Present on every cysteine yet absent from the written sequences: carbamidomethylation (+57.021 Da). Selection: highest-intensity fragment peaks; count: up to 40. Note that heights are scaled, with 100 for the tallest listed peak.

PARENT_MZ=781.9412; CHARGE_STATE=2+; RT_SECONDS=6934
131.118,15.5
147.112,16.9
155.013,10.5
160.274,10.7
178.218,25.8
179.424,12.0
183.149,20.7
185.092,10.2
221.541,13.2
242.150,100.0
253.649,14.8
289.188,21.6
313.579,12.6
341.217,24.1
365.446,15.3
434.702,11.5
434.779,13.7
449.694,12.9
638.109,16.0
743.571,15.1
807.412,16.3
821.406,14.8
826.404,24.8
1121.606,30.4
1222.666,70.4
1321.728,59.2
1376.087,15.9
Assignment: IQVTTDLYQVLAAK (very likely, 90%)
Theoretical neutral mass: 1561.8716 Da | Error: -2.4 ppm | Matched intensity: 52% | Bond coverage: 5 of 13 | Neutral mass: 1561.868 Da | Order not fixed by the main ion series: I1-Q2, T5-L11
Assigned peaks:
- 147.11: y1+ +K
- 289.19: y3+ +AA
- 1121.61: y10+
- 1222.67: y11+ +T
- 1321.73: y12+ +V
- 242.15: b2+ +IQ
- 341.22: b3+ +V

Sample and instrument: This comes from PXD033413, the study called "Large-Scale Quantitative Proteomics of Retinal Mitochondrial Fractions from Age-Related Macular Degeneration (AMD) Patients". Source organism: Homo sapiens. Digestion enzyme: trypsin. Instrument used: Orbitrap Fusion Lumos.